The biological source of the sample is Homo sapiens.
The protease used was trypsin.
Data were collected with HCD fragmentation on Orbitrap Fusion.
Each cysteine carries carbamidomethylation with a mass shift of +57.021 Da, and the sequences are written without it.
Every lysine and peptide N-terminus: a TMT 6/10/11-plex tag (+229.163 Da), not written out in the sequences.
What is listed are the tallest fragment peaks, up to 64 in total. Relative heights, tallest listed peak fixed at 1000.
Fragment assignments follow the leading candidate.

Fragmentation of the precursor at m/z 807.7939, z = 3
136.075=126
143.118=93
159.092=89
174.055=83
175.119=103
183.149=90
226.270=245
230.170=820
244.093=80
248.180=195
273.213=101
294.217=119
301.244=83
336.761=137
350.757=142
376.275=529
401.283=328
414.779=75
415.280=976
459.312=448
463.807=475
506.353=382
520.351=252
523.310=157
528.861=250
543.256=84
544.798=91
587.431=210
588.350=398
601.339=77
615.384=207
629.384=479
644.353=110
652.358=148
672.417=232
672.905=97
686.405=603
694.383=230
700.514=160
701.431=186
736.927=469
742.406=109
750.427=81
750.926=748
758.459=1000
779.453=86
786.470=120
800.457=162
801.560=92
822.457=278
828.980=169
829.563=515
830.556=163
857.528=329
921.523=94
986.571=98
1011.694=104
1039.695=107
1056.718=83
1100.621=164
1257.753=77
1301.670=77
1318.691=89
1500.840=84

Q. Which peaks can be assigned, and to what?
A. 758.459 y5-CH4SO | 415.280 b3^2 | 230.170 cleaved tag | 750.926 b8^2 | 686.405 b7^2 | 376.275 y1 | 829.563 b3 | 629.384 b6^2 | 463.807 b4^2 | 459.312 y2-CH4SO | 857.528 y6-CH4SO | 822.457 y5 | 520.351 b5^2 | 587.431 b1 | 828.980 b10^2 | 1100.621 y8-CH4SO | 800.457 b9^2 | 700.514 b2 | 523.310 y2 | 652.358 y3 | 350.757 b2^2 | 294.217 b1^2 | 742.406 b8-NH3^2 | 1039.695 b5 | 1011.694 a5 | 986.571 y7-CH4SO | 921.523 y6 | 801.560 a3 | 1318.691 y9-CH4SO | 159.092 immonium W | 543.256 int(PIW[Dioxidation]N) | 1500.840 b8 | 244.093 int(NE) | 1257.753 b6

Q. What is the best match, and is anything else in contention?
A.
1) KLEPIW[Dioxidation]NEVGLEM[Oxidation]K: 90%

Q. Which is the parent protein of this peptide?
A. Protein disulfide-isomerase TMX3 (TMX3, Q96JJ7), residues 58 to 71.

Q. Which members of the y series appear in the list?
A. y1, y2, y3, y5 and y6.

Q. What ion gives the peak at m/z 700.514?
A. Ion b2 is the peak at m/z 700.514: the first 2 residues (KL), charge 1+.